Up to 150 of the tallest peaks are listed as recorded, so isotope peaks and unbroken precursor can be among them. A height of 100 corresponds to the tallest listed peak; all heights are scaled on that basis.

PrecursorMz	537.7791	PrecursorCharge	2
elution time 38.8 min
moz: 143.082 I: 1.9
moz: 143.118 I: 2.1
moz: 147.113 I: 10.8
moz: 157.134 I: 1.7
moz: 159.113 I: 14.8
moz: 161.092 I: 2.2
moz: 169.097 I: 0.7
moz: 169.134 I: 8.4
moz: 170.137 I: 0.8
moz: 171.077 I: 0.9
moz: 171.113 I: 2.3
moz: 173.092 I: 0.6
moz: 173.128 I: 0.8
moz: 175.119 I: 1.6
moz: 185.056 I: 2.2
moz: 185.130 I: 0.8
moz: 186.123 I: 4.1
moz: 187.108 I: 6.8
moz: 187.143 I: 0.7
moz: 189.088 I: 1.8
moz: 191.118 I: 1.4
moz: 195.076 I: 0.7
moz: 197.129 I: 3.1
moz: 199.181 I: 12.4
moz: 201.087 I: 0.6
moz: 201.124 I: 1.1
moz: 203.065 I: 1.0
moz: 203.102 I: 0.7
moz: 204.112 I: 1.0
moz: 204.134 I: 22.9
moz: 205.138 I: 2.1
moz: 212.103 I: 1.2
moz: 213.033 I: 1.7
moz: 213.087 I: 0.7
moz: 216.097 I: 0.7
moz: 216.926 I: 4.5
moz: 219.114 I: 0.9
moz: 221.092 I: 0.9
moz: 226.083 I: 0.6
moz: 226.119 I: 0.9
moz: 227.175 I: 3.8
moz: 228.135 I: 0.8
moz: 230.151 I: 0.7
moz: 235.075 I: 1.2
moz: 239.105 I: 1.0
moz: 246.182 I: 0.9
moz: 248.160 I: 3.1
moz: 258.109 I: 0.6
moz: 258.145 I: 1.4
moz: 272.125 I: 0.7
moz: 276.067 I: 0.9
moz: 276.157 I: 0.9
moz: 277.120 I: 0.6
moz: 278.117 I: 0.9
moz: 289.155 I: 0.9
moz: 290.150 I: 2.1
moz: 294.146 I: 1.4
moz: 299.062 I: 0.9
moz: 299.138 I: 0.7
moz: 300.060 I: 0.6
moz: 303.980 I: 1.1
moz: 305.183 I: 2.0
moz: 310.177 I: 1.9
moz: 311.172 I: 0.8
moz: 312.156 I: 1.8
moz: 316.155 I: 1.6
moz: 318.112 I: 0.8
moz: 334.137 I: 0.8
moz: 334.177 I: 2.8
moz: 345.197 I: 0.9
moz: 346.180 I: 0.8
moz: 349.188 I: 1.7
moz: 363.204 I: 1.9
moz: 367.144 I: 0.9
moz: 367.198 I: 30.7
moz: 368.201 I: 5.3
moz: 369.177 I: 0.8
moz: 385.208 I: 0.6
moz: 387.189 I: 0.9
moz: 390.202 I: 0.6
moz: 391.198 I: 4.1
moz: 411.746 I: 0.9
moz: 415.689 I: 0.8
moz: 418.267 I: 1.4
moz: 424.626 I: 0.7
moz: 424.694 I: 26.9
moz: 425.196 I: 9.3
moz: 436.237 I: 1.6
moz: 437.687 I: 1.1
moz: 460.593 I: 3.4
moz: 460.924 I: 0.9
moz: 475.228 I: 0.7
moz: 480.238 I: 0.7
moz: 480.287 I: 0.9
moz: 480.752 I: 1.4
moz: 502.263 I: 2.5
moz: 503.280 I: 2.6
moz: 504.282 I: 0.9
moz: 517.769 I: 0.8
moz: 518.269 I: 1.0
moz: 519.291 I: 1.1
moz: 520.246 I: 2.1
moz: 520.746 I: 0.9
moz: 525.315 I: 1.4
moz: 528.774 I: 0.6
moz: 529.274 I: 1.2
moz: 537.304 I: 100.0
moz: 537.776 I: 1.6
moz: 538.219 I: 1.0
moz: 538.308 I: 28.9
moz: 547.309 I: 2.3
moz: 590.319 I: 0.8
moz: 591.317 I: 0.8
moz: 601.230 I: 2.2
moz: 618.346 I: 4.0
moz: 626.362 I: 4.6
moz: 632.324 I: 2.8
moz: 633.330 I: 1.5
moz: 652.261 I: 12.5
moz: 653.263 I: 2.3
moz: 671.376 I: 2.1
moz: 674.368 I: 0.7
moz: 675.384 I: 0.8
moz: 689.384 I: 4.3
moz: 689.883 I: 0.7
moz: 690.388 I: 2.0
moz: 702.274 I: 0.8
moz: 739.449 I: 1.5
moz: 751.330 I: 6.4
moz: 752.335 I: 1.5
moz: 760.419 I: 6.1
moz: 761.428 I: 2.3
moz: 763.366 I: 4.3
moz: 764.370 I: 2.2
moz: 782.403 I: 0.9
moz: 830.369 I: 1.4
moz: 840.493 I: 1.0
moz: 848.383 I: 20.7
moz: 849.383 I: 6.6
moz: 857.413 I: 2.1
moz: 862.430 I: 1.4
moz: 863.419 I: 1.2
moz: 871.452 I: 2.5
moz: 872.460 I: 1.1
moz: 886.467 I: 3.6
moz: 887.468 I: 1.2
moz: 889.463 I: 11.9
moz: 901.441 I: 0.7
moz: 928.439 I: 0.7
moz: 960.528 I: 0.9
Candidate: LLPVDC[Carbamidomethyl]ETK
Estimated probability: 90%
Precursor mass error: +0.9 ppm
Matched intensity: 24%
Backbone bonds with an ion: 5 of 8
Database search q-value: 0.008
Source protein: LEM domain nuclear envelope protein 2 (LEMD2, A0AAA9S085)
Residues: 240-248
Order not shown by the fragments: D5-E7
Assignments:
424.694	y7++
848.383	y7
652.261	y5
199.181	a2
147.113	y1
425.196	y7++ isotope
849.383	y7 isotope
751.330	y6
227.175	b2
248.160	y2
653.263	y5 isotope
601.230	internal PVDC[Carbamidomethyl]E
312.156	internal PVD
537.776	precursor++
752.335	y6 isotope
830.369	y7-H2O
702.274	internal PVDC[Carbamidomethyl]ET
415.689	y7-H2O++
230.151	y2-H2O
928.439	b8
528.774	precursor-H2O++
Probable co-eluting peptide: SVEAAAELSAK/2 at m/z 538.29, with b2 187.108, y3 305.183, b4 387.189, y4 418.267, y5 547.309, y6 618.346, y7 689.384, y8 760.419, y9 889.463

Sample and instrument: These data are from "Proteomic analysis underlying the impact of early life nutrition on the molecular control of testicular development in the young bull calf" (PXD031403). Organism of origin: Bos taurus. Sample details: material: testes parenchyma. Digestion protease: trypsin. Acquisition details: instrument Q Exactive, fragmentation HCD.